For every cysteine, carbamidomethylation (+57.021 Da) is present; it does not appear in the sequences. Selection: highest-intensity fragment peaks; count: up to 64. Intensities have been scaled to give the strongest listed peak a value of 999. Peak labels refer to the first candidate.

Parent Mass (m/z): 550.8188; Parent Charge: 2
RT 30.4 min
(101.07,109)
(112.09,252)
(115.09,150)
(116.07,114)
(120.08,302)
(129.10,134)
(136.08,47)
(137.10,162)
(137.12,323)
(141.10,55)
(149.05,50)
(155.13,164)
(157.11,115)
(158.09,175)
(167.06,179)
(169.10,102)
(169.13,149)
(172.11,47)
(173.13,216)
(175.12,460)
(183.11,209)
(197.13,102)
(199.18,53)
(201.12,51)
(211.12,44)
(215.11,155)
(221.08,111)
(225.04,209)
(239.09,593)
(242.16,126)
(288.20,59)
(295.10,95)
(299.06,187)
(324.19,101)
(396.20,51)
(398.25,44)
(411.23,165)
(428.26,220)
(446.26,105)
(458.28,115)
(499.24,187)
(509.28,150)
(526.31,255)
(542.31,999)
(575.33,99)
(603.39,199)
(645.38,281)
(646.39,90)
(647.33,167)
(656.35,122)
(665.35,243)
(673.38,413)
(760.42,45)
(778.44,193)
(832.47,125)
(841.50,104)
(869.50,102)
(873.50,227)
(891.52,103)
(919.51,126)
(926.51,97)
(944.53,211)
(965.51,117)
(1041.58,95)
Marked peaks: 175.12 is y1 +R, 428.26 is y4 +PVG, 575.33 is y5 +F, 873.50 is y8 +GLQ, 944.53 is y9 +A, 398.25 is b4, 526.31 is b5 +Q, 673.38 is b6 +F, 869.50 is b8 +PV, 926.51 is b9 +G, 157.11 is y1-H2O, 158.09 is y1-NH3, 215.11 is y2-NH3, 411.23 is y4-NH3, 211.12 is b2-NH3, 509.28 is b5-NH3, 656.35 is b6-NH3, 645.38 is a6, 841.50 is a8, 542.31 is precursor-NH3(2+), 101.07 is imm(Q), 112.09 is imm(R-NH3), 120.08 is imm(F)
Top hit: RAGLQFPVGR
Probability correct: 99%
PTMs: none | Chemical formula: C49H81N17O12 | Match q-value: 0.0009 | Observed mass: 1099.623 Da | Specificity: one end was not made by the enzyme

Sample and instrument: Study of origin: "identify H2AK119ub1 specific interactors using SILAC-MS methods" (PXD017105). Sampled organism(s): Homo sapiens. The study seeks nuclear proteins that bind specifically to nucleosomes carrying H2A lysine 119 monoubiquitination. Immobilised unmodified H2A or H2AK119ub1 mononucleosomes were incubated with SILAC light or heavy 293T nuclear extracts, and the pull-downs were combined and analysed in forward and label-swapped reverse experiments, each in duplicate. Sample details: strain: HEK293T; material: nuclear extract pull-down; extract: mononucleosome pull-down, in-gel digest; bait: H2AK119ub1 mononucleosome and unmodified H2A mononucleosome mixed. Proteolysis: trypsin. Fragmentation: HCD; instrument: Q Exactive.